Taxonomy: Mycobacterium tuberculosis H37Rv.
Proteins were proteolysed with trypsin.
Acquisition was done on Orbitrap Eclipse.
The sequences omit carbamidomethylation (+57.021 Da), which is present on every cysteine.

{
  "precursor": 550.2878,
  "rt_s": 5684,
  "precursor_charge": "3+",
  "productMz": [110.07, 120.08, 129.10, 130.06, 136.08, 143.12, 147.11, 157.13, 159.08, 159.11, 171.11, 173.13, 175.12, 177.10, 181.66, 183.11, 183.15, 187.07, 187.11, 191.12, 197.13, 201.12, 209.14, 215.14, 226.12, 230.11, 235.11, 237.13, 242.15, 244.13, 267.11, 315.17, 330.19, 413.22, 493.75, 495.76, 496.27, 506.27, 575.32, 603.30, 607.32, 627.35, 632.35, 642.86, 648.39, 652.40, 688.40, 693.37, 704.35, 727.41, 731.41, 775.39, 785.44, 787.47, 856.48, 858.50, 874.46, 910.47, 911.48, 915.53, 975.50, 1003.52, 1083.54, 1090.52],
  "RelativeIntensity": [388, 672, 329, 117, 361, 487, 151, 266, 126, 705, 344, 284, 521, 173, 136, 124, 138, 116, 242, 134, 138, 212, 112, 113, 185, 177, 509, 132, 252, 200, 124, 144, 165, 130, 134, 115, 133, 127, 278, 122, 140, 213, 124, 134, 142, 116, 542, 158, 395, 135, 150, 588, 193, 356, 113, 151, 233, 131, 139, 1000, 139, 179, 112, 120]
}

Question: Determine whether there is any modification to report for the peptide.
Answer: No.

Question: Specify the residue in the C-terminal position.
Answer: R (arginine).

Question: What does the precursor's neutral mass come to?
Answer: 1647.842 Da, which is the difference m/z − 1.00728 multiplied by 3.

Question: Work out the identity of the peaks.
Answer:
* 175.12 = y1 +R
* 603.30 = y5
* 704.35 = y6 +T
* 975.50 = y9 +TVA
* 1090.52 = y10 +D
* 171.11 = b2 +AV
* 242.15 = b3 +A
* 775.39 = b8
* 874.46 = b9 +V
* 143.12 = a2
* 230.11 = internal ATG
* 110.07 = H immonium
* 120.08 = F immonium
* 136.08 = Y immonium

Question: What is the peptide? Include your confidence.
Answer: AVALGFDTVATGHYAR - high, 99%

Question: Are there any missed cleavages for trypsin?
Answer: None were missed.

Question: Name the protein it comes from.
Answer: tRNA-specific 2-thiouridylase MnmA (mnmA, P9WJS5), residues 114 to 129.

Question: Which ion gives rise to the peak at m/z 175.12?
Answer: The m/z 175.12 peak is y1, meaning the last residue (R), charge 1+.